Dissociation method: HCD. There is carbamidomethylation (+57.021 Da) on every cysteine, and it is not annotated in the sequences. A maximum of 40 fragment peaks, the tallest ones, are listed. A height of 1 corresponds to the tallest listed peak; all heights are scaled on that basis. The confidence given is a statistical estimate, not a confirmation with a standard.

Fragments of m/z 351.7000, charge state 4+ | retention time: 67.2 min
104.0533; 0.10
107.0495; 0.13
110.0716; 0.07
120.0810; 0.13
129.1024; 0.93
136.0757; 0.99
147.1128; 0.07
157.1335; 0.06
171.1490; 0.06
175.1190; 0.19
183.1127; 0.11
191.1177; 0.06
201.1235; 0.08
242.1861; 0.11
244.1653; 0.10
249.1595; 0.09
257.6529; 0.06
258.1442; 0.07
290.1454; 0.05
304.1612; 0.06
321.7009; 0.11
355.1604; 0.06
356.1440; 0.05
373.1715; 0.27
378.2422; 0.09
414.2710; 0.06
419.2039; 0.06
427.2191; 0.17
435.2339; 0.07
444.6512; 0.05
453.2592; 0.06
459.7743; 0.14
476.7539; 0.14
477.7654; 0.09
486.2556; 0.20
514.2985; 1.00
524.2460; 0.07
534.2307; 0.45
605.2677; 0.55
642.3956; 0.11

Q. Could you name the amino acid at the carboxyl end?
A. Arginine, written R.

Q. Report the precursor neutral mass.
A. (m/z − 1.00728) × 4 = 1402.771 Da.

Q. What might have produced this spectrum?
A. KEDLYLKPIQ(deam)R
Assignment confidence: strong

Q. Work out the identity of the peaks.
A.
y4	514.2985
imm(Y)	136.0757
b3	373.1715
b4	486.2556
y1	175.1190
y7++	459.7743
y5++	321.7009
y5	642.3956
int. LK	242.1861
y6++	378.2422
b2	258.1442
y2	304.1612
b3-H2O	355.1604
y4++	257.6529
b3-NH3	356.1440

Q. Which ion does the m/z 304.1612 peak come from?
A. The signal at m/z 304.1612 is annotated y2: the last 2 residues (QR), charge 1+.

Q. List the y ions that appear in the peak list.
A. y1, y2, y4, y5, y6 and y7.

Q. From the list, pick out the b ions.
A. b2, b3 and b4.